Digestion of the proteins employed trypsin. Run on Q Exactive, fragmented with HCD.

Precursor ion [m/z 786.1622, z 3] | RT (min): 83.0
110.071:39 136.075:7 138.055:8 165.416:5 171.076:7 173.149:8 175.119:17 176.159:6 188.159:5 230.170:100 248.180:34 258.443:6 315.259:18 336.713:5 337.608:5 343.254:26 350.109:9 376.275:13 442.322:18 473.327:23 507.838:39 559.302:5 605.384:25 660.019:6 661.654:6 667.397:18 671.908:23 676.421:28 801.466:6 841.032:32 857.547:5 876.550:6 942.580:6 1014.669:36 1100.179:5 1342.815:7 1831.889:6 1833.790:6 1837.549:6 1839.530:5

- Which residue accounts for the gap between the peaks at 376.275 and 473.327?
  Subtraction gives 97.052, which matches the residue mass of proline (P) (97.053).

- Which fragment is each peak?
  y1: 376.275
y2: 473.327
y5: 1014.669
y5²⁺: 507.838
y9²⁺: 841.032
y10²⁺: 876.550
b1: 343.254
b2: 442.322
b3: 605.384
b4: 676.421
b8: 1342.815
b8²⁺: 671.908
b11²⁺: 942.580
a1: 315.259
int(PPK(+229.16)D): 667.397
Imm-Y: 136.075
whole tag: 230.170

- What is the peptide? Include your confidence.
  (+229.16)-IVYAPPK(+229.16)DPSK(+229.16)PK(+229.16)
Reliability: 0.99

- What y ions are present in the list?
  y1, y2, y5, y9 and y10.

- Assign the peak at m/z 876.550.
  The annotation at m/z 876.550 is y10²⁺, which stands for the last 10 residues (APPKDPSKPK), charge 2+.

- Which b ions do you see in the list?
  b1, b2, b3, b4, b8 and b11.